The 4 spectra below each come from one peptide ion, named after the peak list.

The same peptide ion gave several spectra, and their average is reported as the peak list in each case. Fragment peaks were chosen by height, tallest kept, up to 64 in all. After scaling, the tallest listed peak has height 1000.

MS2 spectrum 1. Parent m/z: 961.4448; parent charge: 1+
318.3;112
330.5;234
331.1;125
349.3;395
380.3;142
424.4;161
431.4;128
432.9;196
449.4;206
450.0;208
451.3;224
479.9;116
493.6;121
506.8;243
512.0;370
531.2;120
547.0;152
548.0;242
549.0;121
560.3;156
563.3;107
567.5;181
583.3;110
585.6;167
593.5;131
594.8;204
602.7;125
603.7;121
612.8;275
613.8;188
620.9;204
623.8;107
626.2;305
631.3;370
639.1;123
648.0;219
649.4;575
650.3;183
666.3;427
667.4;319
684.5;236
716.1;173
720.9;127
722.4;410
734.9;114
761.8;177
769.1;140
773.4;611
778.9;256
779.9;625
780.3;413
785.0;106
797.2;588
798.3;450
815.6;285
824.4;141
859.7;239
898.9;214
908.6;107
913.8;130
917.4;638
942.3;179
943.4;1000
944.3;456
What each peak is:
mz,ion
349.3,y3
626.2,y5
773.4,y6
666.3,b6-H2O
797.2,b7-H2O
943.4,p-H2O
Call: TSFNYAMK
Reliability: very high
Share of listed intensity explained: 21% | Protein match: NAD(P)H dehydrogenase [quinone] 1 (NQO1, P15559)

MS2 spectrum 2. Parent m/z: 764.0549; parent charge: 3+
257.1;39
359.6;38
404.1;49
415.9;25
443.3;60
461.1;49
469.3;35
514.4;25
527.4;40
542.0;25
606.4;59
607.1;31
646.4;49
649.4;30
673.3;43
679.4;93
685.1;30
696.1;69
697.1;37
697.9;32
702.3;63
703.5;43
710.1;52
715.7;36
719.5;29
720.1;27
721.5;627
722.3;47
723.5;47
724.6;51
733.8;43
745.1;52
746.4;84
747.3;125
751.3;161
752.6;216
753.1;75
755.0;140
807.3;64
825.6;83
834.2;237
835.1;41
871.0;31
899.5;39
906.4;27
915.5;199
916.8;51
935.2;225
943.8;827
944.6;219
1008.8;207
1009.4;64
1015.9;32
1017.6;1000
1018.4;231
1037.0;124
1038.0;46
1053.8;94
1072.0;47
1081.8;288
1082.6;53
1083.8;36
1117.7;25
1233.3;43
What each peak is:
mz,ion
825.6,y7
646.4,y11 2+
696.1,y12 2+
834.2,y14 2+
915.5,y15 2+
943.8,y16 2+
1017.6,y17 2+
1081.8,y19 2+
721.5,y19 3+
257.1,b4
404.1,b5
461.1,b6
1037.0,b19 2+
935.2,y16-H2O 2+
1008.8,y17-H2O 2+
443.3,b6-H2O
Call: GAGAFGYFEVTHDITKYSKAK
Reliability: very high
Share of listed intensity explained: 58% | Protein match: Catalase (CAT, P04040)

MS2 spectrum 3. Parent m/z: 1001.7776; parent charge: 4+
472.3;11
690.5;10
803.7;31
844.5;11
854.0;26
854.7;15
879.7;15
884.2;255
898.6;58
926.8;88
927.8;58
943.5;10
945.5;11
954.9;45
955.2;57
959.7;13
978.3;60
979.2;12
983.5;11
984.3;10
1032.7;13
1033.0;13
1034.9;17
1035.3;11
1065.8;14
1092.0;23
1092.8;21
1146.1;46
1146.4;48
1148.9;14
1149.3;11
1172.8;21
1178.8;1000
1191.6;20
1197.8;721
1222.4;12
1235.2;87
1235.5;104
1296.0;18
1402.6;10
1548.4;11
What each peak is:
mz,ion
803.7,y13 2+
854.0,y14 2+
1092.0,y18 2+
1146.1,y30 3+
1235.2,y33 3+
Call: STILGPPGSVYEGGVFFLDITFTPEYPFKPPKVTFR
Reliability: high
Share of listed intensity explained: 7% | Protein match: Ubiquitin-conjugating enzyme E2 E1 (UBE2E1, P51965)

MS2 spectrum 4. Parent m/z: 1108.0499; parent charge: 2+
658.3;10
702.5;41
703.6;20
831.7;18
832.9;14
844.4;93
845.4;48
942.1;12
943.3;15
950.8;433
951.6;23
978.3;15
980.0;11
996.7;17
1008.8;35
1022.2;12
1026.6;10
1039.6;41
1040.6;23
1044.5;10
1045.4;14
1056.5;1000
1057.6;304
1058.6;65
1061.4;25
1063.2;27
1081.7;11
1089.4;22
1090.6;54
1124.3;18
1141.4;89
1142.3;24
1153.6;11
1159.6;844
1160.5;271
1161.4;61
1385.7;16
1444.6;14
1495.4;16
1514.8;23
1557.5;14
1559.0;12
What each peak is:
mz,ion
702.5,y5
1056.5,y8
844.4,y13 2+
950.8,y15 2+
1159.6,b10
1039.6,y8-NH3
1141.4,b10-H2O
703.6,y5 M+1
1040.6,y8-NH3 M+1
1057.6,y8 M+1
1142.3,b10-H2O M+1
1160.5,b10 M+1
Call: LSDGRELC(cam)LDPKENWVQR
Reliability: high
Share of listed intensity explained: 83% | Protein match: Interleukin-8 (CXCL8, P10145)

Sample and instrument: Sample source (organism): Homo sapiens. MS/MS fragmentation: CID. Fragment m/z values are accurate only to about 0.5.